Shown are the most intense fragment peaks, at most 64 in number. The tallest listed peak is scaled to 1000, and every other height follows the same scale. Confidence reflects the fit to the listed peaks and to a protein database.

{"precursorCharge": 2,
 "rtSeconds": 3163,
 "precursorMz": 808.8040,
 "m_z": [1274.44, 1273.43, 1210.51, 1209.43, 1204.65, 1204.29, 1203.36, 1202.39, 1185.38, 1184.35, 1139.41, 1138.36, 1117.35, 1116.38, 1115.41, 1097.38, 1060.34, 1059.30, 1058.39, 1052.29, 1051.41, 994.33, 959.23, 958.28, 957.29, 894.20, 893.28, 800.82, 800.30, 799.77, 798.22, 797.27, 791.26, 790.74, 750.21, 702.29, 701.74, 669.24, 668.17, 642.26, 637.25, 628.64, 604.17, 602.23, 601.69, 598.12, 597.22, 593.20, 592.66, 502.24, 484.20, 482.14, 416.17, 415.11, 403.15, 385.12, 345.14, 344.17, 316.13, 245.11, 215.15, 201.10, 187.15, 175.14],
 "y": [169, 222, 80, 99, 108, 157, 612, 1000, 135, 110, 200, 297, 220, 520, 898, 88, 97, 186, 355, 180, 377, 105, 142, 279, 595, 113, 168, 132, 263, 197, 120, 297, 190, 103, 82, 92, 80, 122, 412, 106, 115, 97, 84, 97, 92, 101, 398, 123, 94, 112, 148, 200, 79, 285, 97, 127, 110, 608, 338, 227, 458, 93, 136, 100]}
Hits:
* VDEASGTC[+57.0215]EADC[+57.0215]M[+15.9949]R | 99%
Modified residues: carbamidomethylation on C8, carbamidomethylation on C12 and oxidation on M13; Precursor mass error: +1.4 ppm; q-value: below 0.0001
Matched peaks: 1202.39 (y_10); 1115.41 (y_9); 1203.36 (y_10+i); 344.17 (b_3); 957.29 (y_7); 1116.38 (y_9+i); 215.15 (b_2); 668.17 (y_5); 597.22 (y_4); 1058.39 (y_8); 316.13 (a_3); 797.27 (y_6); 415.11 (b_4); 958.28 (y_7+i); 1273.43 (y_11); 482.14 (y_3); 799.77 (precursor-18^2); 1059.30 (y_8+i); 1274.44 (y_11+i); 484.20 (b_5-18); 187.15 (a_2); 1185.38 (y_10-17); 669.24 (y_5+i); 798.22 (y_6+i); 637.25 (y_11^2); 502.24 (b_5); 1184.35 (y_10-18); 642.26 (b_7-18); 598.12 (y_4+i); 175.14 (y_1); 601.69 (y_10^2); 1097.38 (y_9-18); 701.74 (y_12^2); 416.17 (b_4+i)

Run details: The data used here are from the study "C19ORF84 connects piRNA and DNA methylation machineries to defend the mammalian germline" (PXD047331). The sample was prepared from Mus musculus. Proteins were cut into peptides with trypsin. The instrument was Orbitrap Fusion Lumos, and the fragmentation method was HCD. Fragments were measured at unit resolution, so match them within 0.5 m/z.